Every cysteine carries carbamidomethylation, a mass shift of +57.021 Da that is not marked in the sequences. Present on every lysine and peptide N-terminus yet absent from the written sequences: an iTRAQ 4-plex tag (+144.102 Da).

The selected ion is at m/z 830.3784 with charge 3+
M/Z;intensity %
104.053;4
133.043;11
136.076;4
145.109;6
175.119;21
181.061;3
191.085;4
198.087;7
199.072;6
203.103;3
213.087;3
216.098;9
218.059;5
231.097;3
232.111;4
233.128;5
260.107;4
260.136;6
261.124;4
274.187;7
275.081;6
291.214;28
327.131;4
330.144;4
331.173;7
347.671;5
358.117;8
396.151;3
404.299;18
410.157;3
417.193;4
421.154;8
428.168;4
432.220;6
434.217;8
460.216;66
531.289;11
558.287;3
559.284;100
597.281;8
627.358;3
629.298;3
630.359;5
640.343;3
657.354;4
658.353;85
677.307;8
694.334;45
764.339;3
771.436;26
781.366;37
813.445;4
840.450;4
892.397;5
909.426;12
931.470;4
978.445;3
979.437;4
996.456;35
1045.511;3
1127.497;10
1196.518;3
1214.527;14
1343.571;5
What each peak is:
175.119  y1
274.187  y2
434.217  y3
597.281  y4
694.334  y5
347.671  y5 2+
781.366  y6
909.426  y7
996.456  y8
1127.497  y9
1214.527  y10
1343.571  y11
260.136  b1
331.173  b2
460.216  b3
559.284  b4
658.353  b5
771.436  b6
931.470  b7
1045.511  b9
417.193  y3-NH3
677.307  y5-NH3
764.339  y6-NH3
892.397  y7-NH3
978.445  y8-H2O
979.437  y8-NH3
1196.518  y10-H2O
640.343  b5-H2O
432.220  a3
531.289  a4
630.359  a5
198.087  int. SQ-H2O
203.103  int. TE-CO
213.087  int. TE-H2O
216.098  int. SQ
218.059  int. CG
231.097  int. TE
232.111  int. CV-CO
233.128  int. PY-CO
260.107  int. CV
261.124  int. PY
275.081  int. CGG
421.154  int. PYC
104.053  immonium M
133.043  immonium C(cam)
136.076  immonium Y
145.109  intact tag
Leading candidate: DAEVVLCGGTESMSQSPYCVR
Match confidence: very strong
Monoisotopic mass: 2488.1154 Da
Mass error: -0.8 ppm
Bonds covered: 19 of 20
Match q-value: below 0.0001
Observed mass: 2488.113 Da
Residues the ladder does not order: none

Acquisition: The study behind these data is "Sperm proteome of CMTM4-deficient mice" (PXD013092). Taxonomy: Mus musculus. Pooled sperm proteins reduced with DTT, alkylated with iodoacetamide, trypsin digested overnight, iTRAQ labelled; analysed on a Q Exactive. Protein digestion was performed with trypsin. The experiment used Q Exactive as its mass spectrometer.